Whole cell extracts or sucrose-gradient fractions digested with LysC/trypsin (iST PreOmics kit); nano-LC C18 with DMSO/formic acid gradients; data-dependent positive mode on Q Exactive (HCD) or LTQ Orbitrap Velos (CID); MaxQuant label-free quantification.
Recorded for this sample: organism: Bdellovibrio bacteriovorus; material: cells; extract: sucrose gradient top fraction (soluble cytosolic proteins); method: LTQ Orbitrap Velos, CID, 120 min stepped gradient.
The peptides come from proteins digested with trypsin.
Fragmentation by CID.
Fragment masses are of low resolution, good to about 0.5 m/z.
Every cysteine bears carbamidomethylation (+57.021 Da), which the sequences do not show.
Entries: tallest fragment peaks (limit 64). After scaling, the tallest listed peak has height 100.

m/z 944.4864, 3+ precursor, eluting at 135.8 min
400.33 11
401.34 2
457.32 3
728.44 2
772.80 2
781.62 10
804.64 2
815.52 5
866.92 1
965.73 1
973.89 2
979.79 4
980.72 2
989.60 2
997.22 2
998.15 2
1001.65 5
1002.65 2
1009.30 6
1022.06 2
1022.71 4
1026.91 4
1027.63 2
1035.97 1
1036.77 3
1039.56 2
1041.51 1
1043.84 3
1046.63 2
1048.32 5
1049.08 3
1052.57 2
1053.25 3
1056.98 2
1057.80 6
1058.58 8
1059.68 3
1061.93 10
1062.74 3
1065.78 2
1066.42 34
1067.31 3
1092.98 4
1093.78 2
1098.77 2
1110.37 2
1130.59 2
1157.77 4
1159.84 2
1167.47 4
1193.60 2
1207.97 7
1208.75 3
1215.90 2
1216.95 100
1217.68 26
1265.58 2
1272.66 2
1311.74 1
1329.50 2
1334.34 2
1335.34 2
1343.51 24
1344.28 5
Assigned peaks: 400.33 y4, 728.44 y7, 815.52 y8, 1001.65 y10, 1058.58 y11, 1157.77 y12, 781.62 b13++, 1009.30 b18++, 1216.95 b22++, 1343.51 b25++, 401.34 y4 13C, 1002.65 y10 13C, 1059.68 y11 13C
Shortlist:
  WGVRPDQFIDYLAIVGDASDNVPGVK | 0.99
Modifications: none; Matched intensity: 48%; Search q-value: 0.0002; Protein: DNA polymerase I (polA, A0A1Z3NB32); Residues: 164-189